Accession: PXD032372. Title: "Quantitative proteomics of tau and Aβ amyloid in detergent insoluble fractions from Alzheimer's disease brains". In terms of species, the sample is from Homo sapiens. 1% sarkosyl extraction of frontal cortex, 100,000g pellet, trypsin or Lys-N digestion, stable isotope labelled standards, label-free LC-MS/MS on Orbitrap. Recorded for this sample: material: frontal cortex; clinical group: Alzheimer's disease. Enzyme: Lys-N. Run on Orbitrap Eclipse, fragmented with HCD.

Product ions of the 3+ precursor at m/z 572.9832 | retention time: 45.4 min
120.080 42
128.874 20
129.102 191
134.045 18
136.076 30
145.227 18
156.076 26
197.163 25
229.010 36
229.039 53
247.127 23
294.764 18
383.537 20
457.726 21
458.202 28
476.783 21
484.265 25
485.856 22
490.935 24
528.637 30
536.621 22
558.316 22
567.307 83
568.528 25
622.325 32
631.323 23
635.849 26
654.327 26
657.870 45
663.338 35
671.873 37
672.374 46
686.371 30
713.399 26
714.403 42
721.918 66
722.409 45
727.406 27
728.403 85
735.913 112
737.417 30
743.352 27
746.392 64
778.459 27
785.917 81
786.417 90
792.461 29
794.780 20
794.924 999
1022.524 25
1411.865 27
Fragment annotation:
134.045 → y1
247.127 → y2
1022.524 → y9
746.392 → y13 2+
794.924 → y14 2+
484.265 → b9 2+
635.849 → b11 2+
686.371 → b12 2+
735.913 → b13 2+
792.461 → b14 2+
785.917 → y14-H2O 2+
786.417 → y14-NH3 2+
727.406 → b13-NH3 2+
567.307 → parent-NH3 3+
120.080 → immonium F
Putative peptide: KPLRAEGTNFRTVLD (99%)
Modifications: none
Monoisotopic mass: 1715.9319 Da
Mass error: -2.4 ppm
Bonds covered: 8 of 14
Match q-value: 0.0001
Source protein: Programmed cell death 6-interacting protein (PDCD6IP, Q8WUM4)
Residues: 486-500
Measured neutral mass: 1715.928 Da